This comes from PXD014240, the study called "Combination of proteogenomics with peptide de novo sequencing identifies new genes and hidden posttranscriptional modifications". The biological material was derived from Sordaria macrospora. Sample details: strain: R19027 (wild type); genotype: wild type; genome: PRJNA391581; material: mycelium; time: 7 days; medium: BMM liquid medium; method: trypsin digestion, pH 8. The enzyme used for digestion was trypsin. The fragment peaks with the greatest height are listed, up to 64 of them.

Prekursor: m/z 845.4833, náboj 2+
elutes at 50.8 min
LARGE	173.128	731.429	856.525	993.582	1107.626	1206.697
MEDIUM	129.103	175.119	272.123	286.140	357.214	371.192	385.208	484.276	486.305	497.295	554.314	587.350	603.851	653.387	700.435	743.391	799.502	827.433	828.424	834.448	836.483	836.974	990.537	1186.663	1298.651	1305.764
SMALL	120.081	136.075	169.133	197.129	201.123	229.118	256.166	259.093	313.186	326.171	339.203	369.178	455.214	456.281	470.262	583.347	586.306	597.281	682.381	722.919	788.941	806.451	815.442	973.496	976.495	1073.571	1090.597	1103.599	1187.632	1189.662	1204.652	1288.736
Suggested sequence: LDGVVVNHGVLTPITR
Assignment confidence: confident
Mods: none; Elemental formula: C75H128N22O22; Matched intensity: 77%; Bond coverage: 13 of 15; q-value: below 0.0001; Taxon: Sordaria macrospora; Stretches of unproven order: P13-T15
Identified fragments: y(1) (175.12), a(2) (201.12), b(2) (229.12), internal GVV (256.17), internal DGV (272.12), b(3) (286.14), internal VVN (313.19), a(4) (357.21), internal DGVV (371.19), b(4) (385.21), a(5) (456.28), b(5) (484.28), y(4) (486.31), y(9)++ (497.30), y(10)++ (554.31), b(6) (583.35), y(5) (587.35), y(11)++ (603.85), y(12)++ (653.39), y(6) (700.44), y(14)-NH3++ (722.92), y(14)++ (731.43), y(15)++ (788.94), y(7) (799.50), a(8) (806.45), b(8) (834.45), precursor-H2O++ (836.48), precursor-NH3++ (836.97), y(8) (856.53), b(10) (990.54), y(9) (993.58), y(10)-NH3 (1090.60), y(10) (1107.63), b(12)-H2O (1186.66), b(12)-NH3 (1187.63), y(11)-NH3 (1189.66), y(11) (1206.70), y(12)-NH3 (1288.74), y(12) (1305.76)